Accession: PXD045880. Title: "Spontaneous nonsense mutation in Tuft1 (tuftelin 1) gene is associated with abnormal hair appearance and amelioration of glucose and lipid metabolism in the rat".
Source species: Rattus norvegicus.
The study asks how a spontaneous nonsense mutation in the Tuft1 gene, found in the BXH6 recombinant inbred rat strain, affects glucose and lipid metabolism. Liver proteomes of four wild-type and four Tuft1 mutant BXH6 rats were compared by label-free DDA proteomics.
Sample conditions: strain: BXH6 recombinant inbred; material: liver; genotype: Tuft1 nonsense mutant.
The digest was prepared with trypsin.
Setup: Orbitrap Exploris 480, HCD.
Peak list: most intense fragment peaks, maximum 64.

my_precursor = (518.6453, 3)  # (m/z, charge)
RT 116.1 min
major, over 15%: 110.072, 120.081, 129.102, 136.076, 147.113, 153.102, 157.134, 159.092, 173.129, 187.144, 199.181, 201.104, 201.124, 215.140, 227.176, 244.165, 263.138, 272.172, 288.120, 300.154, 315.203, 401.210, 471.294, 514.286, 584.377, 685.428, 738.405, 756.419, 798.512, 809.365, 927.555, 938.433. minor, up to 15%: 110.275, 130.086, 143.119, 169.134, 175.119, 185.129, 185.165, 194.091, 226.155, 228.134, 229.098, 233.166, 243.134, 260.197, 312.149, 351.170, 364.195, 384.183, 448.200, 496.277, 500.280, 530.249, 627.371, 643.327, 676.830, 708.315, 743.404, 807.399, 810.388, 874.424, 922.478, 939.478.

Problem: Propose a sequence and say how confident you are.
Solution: LLTDALELTLGVAPK
How sure: 99%
Other candidates: n/a

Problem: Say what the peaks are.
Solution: y1 (147.113), y2 (244.165), y3 (315.203), y5 (471.294), y6 (584.377), y7 (685.428), y8 (798.512), y9 (927.555), b2 (227.176), b5 (514.286), b6 (627.371), b7 (756.419), y1-H2O (129.102), y1-NH3 (130.086), y2-H2O (226.155), b5-H2O (496.277), b7-H2O (738.405), a2 (199.181), int. GVA (228.134), int. TDA (288.120), int. DAL (300.154)

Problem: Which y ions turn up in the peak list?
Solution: y1, y2, y3, y5, y6, y7, y8 and y9.

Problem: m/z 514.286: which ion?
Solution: The peak at m/z 514.286 belongs to b5, i.e. the first 5 residues (LLTDA), charge 1+.

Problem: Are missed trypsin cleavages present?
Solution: No missed sites.